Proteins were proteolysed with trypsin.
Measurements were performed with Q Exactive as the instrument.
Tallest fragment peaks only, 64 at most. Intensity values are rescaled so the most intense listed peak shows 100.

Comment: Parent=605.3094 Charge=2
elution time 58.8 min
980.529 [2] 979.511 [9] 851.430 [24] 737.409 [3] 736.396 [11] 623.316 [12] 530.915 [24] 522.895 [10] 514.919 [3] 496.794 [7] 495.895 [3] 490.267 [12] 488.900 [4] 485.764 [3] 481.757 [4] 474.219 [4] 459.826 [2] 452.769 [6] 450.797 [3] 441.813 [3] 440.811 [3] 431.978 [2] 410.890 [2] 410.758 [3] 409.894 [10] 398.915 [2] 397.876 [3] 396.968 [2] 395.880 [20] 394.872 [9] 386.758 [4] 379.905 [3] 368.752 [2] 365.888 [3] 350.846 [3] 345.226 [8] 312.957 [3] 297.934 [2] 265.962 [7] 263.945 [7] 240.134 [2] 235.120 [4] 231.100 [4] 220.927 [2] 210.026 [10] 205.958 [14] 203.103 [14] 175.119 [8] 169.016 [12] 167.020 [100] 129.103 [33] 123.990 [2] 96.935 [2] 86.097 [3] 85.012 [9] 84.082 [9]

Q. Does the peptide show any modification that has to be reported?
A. None to report.

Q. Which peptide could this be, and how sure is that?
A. TEKDIYDAVR - secure, 99%

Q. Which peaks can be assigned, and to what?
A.
- imm(K-NH3), 84.082
- imm(L/I), 86.097
- y1, 175.119
- a2, 203.103
- b2, 231.100
- y3, 345.226
- b4, 474.219
- y8-NH3(2+), 481.757
- y8(2+), 490.267
- y5, 623.316
- y6, 736.396
- y7, 851.430
- y8, 979.511

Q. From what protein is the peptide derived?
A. Phosphoenolpyruvate carboxykinase (ATP), glycosomal (PEPCK, P51058, Trypanosoma cruzi), residues 269 to 278 (shared; other genes: 11).

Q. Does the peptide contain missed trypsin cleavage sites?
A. Number missed: 1, directly after K3.

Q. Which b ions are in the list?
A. b2 and b4.

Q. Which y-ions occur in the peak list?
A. y1, y3, y5, y6, y7 and y8.